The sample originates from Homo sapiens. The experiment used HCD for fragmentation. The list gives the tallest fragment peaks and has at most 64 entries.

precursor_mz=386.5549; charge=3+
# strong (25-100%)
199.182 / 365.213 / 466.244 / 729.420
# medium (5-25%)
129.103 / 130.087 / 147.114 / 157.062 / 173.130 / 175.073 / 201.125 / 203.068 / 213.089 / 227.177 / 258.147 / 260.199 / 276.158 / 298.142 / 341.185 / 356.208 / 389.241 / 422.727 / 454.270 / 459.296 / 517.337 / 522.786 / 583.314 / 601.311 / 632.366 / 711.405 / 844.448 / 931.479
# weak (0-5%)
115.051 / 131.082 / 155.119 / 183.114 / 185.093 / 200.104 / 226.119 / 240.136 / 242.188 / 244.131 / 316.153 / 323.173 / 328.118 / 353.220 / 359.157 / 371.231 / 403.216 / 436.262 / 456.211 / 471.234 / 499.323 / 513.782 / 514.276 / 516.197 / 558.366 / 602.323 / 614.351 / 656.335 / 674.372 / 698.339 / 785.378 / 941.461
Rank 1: LLSDPDKIEK
Chance of being right: 99%
Modifications: none | Calculated monoisotopic mass: 1156.6340 Da | Precursor error: +7.7 ppm | Share of listed intensity explained: 85% | From protein: tRNA-dihydrouridine(20) synthase [NAD(P)+]-like (DUS2, Q9NX74) | Residues: 130-139 | Organism: Homo sapiens | Precursor neutral mass: 1156.643 Da
Fragment matches: 129.10 y1-H2O; 130.09 y1-NH3; 147.11 y1; 173.13 internal LS-CO; 175.07 internal SD-CO; 183.11 internal LS-H2O; 185.09 internal DP-CO; 199.18 a2; 201.13 internal LS; 203.07 internal SD; 213.09 internal DP; 227.18 b2; 242.19 internal KI; 244.13 internal DK; 258.15 y2-H2O; 276.16 y2; 298.14 internal LSD-H2O; 316.15 internal LSD; 328.12 internal DPD; 341.19 internal PDK; 356.21 y6-H2O++; 365.21 y6++; 371.23 y3-H2O; 389.24 y3; 422.73 y7++; 454.27 internal PDKI; 456.21 internal DPDK; 466.24 y8++; 499.32 y4-H2O; 513.78 y9-H2O++; 514.28 y9-NH3++; 517.34 y4; 522.79 y9++; 583.31 internal PDKIE; 614.35 y5-H2O; 632.37 y5; 711.41 y6-H2O; 729.42 y6; 844.45 y7; 931.48 y8